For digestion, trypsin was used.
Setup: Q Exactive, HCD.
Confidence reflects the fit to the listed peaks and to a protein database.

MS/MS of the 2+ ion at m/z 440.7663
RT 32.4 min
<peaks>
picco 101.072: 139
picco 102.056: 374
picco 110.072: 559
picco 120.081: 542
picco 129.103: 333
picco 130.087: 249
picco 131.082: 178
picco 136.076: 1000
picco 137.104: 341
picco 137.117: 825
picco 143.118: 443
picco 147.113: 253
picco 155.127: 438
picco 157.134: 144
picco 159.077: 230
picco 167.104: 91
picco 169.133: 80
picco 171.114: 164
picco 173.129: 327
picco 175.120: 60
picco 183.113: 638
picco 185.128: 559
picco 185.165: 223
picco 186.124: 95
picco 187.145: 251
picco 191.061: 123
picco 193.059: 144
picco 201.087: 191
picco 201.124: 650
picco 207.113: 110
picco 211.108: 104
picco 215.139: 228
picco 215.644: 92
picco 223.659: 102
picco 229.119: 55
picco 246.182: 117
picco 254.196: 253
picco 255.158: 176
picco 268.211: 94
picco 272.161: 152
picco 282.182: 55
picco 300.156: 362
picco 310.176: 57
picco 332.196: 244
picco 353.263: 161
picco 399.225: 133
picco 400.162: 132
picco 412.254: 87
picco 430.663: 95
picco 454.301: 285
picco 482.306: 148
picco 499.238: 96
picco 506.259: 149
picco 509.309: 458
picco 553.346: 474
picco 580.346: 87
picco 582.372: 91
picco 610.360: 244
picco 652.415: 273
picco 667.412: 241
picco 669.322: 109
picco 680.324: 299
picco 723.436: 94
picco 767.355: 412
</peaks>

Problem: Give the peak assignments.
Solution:
137.117: y1-H2O
201.124: a2
553.346: y5
155.127: y1
102.056: a1
652.415: y6
254.196: y2
353.263: y3
482.306: y4
399.225: b4
211.108: b2-H2O
310.176: b3-H2O
229.119: b2

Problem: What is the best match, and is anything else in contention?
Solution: EVVAEVVK[Label:13C(6)15N(2)], 99%

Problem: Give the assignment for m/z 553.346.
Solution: m/z 553.346 represents y5, namely the last 5 residues (AEVVK), charge 1+.

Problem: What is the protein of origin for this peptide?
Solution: H/ACA ribonucleoprotein complex subunit DKC1 (DKC1, O60832, Homo sapiens), residues 426 to 433.

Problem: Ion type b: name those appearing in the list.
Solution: b2 and b4.